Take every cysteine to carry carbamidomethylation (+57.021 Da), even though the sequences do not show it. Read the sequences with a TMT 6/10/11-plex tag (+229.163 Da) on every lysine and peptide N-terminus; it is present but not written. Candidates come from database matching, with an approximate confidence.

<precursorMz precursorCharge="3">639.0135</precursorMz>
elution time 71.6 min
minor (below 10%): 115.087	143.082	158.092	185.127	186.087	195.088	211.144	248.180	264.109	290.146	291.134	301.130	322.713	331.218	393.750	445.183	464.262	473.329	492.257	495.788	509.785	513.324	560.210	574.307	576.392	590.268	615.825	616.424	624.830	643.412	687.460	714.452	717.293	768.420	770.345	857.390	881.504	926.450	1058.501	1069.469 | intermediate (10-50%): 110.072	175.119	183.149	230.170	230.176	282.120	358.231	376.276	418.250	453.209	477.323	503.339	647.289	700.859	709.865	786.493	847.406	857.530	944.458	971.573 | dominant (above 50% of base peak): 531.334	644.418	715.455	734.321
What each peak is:
- y1, 175.119
- y2, 290.146
- y3, 453.209
- y4, 590.268
- y5, 647.289
- y6, 734.321
- y7, 847.406
- y8, 944.458
- y9, 1058.501
- b1, 331.218
- b2, 418.250
- b3, 531.334
- b4, 644.418
- b5, 715.455
- b6, 786.493
- b7, 857.530
- b8, 971.573
- y1-17, 158.092
- y6-17, 717.293
- y8-18, 926.450
- b3-18, 513.324
- a3, 503.339
- a4, 616.424
- a5, 687.460
- int(AA-28), 115.087
- int(AA), 143.082
- int(PI-28), 183.149
- int(LA), 185.127
- int(AN), 186.087
- int(GH), 195.088
- int(PI), 211.144
- int(SGH-18), 264.109
- int(SGH), 282.120
- int(HY), 301.130
- int(SGHY), 445.183
- int(PISGH), 492.257
- imm H, 110.072
- cleaved tag, 230.170
Proposed peptides:
- TSILAAANPISGHYDR - 99%
Modified residues: only the fixed ones
Formula: C81[13C]4H136N23[15N]O26
Theoretical neutral mass: 1914.0162 Da
Precursor error: +1.3 ppm
Matched intensity: 80%
Backbone bonds with an ion: 15 of 15
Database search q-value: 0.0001
Protein match: DNA replication licensing factor MCM6 (MCM6, Q14566)
Protein positions: 497-512
Protein's organism: Homo sapiens

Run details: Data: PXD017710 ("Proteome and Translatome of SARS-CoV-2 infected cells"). The specimen is from Homo sapiens. Sample conditions: run type: fraction series; material: cells; fraction: 8. Cleavage enzyme: trypsin. Acquired on Q Exactive HF with HCD.